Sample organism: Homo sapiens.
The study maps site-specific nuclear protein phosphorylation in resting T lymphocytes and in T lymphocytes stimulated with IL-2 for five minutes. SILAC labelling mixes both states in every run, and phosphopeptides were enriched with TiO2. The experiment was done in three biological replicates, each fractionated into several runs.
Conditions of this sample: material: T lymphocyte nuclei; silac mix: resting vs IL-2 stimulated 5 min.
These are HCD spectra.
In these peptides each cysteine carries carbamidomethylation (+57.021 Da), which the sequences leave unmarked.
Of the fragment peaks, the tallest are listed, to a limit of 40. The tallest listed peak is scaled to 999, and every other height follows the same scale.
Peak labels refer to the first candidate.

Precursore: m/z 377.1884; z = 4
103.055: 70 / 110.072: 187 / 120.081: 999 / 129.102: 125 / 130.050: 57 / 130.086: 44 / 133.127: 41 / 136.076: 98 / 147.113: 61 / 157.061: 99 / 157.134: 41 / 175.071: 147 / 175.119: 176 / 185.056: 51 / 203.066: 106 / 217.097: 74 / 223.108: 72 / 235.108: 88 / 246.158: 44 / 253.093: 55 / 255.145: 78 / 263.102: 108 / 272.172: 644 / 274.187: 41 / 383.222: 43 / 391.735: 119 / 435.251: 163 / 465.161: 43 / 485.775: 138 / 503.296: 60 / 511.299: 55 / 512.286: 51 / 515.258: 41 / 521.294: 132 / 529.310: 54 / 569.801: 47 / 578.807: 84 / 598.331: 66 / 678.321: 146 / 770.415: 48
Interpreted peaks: 175.12 y1+, 272.17 y2+, 529.31 y4+, 391.74 y6++, 435.25 y7++, 485.78 y8++, 521.29 y9++, 578.81 y10++, 263.10 b2+, 465.16 b4+, 255.15 y2-NH3+, 511.30 y4-H2O+, 512.29 y4-NH3+, 383.22 y6-NH3++, 569.80 y10-H2O++, 235.11 a2+, 175.07 int. DS-CO, 185.06 int. DS-H2O, 203.07 int. DS, 120.08 imm(F)
Match: FDSDATSPRKEPR
P(correct): 99%
Chemical formula: C63H100N20O23
Calculated monoisotopic mass: 1504.7270 Da
Backbone bonds with an ion: 9 of 12
Measured neutral mass: 1504.724 Da
Order not shown by the fragments: F1-D2, P8-R9, K10-E11